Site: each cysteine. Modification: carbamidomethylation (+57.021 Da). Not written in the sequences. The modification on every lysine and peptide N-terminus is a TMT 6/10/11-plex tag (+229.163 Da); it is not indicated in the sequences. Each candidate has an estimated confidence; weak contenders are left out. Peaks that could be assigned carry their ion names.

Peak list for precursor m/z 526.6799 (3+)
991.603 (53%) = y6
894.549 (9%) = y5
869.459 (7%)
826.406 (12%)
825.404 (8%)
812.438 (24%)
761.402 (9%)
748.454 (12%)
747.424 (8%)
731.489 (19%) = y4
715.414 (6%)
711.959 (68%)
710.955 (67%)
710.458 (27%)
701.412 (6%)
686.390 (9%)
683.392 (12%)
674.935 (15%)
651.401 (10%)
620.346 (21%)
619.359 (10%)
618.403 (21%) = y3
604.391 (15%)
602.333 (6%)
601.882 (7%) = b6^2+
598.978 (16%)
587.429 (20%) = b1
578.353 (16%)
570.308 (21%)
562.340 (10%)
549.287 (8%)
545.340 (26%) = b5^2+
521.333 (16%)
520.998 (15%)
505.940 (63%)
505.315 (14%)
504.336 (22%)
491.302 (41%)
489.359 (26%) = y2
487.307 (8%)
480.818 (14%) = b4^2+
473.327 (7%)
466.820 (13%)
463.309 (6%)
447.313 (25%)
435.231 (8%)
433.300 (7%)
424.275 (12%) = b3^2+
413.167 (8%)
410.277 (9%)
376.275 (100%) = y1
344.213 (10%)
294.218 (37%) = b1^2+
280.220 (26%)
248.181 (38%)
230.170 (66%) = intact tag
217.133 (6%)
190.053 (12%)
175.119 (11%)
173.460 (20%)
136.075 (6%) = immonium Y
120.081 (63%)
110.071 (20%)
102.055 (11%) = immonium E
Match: KPYLELK
Confidence: 99%
Modifications: only the fixed ones
Molecular formula: C67[13C]12H131N12[15N]3O17
Monoisotopic mass: 1577.0161 Da
Mass error: +1.1 ppm
Share of listed intensity explained: 32%
Backbone bonds with an ion: 6 of 6
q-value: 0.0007
Protein match: Ubiquitin carboxyl-terminal hydrolase 4 (USP4, Q13107)
Species: Homo sapiens
Residues the ladder does not order: none

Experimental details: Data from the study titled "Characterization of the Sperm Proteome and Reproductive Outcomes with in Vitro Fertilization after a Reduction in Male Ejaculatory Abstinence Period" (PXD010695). Sample source (organism): Homo sapiens. Sample conditions: material: sperm from semen; clinical group: normal. Enzyme used for proteolysis: trypsin. Data were collected with HCD fragmentation on Orbitrap Fusion.